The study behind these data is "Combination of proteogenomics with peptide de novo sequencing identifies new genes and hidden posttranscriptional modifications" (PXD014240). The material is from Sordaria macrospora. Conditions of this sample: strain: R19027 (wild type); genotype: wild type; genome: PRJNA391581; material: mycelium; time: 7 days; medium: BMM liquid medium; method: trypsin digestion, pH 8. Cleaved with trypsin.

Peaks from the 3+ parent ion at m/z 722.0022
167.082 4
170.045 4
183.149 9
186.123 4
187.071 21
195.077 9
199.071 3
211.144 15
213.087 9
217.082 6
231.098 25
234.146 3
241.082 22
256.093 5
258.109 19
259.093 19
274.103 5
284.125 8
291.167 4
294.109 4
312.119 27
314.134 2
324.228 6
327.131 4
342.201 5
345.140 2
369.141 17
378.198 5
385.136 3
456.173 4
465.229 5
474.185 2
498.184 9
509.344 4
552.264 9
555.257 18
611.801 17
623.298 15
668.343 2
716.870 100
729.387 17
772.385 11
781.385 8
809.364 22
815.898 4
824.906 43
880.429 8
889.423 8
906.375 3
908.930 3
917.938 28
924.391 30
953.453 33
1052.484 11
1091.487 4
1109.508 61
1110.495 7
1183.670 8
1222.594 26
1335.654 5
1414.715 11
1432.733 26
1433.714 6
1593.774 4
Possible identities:
1. EEAGESEPLLGKDGEASSSGSK	high, 99%
PTMs: none
Monoisotopic mass: 2162.9815 Da
Bond coverage: 18 of 21
Protein: VWFA domain-containing protein (SMACR_00467, A0A8S9A381)
Location: 264-285
Observed mass: 2162.985 Da
Assignments:
183.149,int(PL-CO)
186.123,int(GK)
187.071,int(GE)
199.071,int(ES-H2O)
211.144,int(PL)
217.082,int(ES)
231.098,a2
234.146,y2
241.082,b2-H2O
256.093,int(GES-H2O)
258.109,int(EAG)
259.093,b2
274.103,int(GES)
291.167,y3
312.119,b3-H2O
314.134,int(SEP)
324.228,int(PLL)
345.140,int(AGES)
369.141,b4-H2O
378.198,y4
465.229,y5
498.184,b5-H2O
509.344,int(PLLGK)
552.264,y6
555.257,y12²⁺
611.801,y13²⁺
623.298,y7
668.343,y14²⁺
716.870,y15²⁺
772.385,y16-H2O²⁺
781.385,y16²⁺
809.364,y9
815.898,y17-H2O²⁺
824.906,y17²⁺
880.429,y18-H2O²⁺
889.423,y18²⁺
906.375,y10-H2O
908.930,y19-H2O²⁺
917.938,y19²⁺
924.391,y10
953.453,y20²⁺
1052.484,y11
1091.487,y12-H2O
1109.508,y12
1222.594,y13
1414.715,y15-H2O
1432.733,y15